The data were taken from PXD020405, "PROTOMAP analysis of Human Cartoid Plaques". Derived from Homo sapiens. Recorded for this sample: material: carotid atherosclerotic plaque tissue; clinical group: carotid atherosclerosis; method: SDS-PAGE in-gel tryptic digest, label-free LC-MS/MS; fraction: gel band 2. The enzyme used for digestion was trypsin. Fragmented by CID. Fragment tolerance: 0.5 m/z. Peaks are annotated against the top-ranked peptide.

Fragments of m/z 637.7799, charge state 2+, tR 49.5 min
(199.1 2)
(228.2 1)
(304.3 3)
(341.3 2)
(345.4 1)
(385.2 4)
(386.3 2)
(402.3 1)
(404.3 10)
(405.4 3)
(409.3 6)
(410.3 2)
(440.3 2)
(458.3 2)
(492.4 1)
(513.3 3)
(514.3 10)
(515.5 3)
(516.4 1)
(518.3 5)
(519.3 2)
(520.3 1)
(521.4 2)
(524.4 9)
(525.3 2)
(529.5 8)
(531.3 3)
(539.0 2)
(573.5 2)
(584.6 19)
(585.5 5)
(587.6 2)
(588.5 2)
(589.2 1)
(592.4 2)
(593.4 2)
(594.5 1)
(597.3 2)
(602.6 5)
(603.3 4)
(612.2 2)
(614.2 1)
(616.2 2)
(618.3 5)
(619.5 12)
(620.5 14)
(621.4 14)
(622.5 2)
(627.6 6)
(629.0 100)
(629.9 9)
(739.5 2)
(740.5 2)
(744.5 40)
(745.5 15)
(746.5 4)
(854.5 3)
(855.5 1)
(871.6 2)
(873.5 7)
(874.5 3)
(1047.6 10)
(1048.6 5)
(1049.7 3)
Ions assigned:
385.2 b3-NH3
404.3 y3
405.4 y3 iso1
513.3 b4-H2O
514.3 b4-NH3
515.5 b4-NH3 iso1
518.3 y4
519.3 y4 iso1
524.4 y8++
531.3 b4
629.0 prec-H2O++
744.5 y6
745.5 y6 iso1
854.5 b7-NH3
873.5 y7
874.5 y7 iso1
1047.6 y8
1048.6 y8 iso1
Sequences that fit:
- QVC[Propionamide]EPENPC[Carbamidomethyl]K: 90%
Mods: propionamide on C3 and carbamidomethylation on C9
Elemental formula: C51H83N15O19S2
Intensity explained: 58%
Backbone bonds with an ion: 5 of 9
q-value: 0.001
Organism: Homo sapiens
Neutral mass: 1273.545 Da
Order not fixed by the main ion series: Q1-V2, P5-E6, P8-K10